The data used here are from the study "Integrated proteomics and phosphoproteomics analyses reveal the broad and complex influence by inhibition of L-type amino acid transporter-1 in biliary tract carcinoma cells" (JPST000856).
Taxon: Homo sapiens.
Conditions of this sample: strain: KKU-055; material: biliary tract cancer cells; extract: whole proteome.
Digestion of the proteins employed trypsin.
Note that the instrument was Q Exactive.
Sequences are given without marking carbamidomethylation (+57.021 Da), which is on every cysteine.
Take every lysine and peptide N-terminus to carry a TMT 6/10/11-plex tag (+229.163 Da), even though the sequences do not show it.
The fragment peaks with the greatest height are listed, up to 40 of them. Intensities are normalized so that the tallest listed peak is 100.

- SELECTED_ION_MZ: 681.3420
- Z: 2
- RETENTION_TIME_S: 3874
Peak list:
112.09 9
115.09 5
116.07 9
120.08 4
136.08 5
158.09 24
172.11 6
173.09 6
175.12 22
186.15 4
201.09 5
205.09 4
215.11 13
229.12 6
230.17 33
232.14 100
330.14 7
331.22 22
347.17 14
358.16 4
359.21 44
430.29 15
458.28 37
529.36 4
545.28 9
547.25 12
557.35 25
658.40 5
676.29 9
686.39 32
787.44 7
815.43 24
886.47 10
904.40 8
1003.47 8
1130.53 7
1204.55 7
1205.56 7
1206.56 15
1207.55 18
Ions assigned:
- 175.12: y1
- 232.14: y2
- 347.17: y3
- 547.25: y5
- 676.29: y6
- 904.40: y8
- 1003.47: y9
- 359.21: b1
- 458.28: b2
- 557.35: b3
- 686.39: b4
- 815.43: b5
- 886.47: b6
- 1130.53: b8
- 158.09: y1-NH3
- 215.11: y2-NH3
- 330.14: y3-NH3
- 331.22: a1
- 430.29: a2
- 529.36: a3
- 787.44: a5
- 173.09: int EA-CO
- 201.09: int EA
- 229.12: int VE
- 358.16: int VEE
- 112.09: imm R-NH3
- 230.17: tag ion
Assignment: EVVEEAEN(deam)GR
Estimated confidence: 99%
Modified residues: deamidation on N8
Chemical formula: C53[13C]4H93N14[15N]O23
Theoretical neutral mass: 1360.6673 Da
Precursor mass error: +1.6 ppm
Matched intensity: 84%
Bond coverage: 9 of 9
From protein: Prothymosin alpha (PTMA, P06454)
Position in protein: 22-31
Measured neutral mass: 1360.669 Da
Order not fixed by the main ion series: none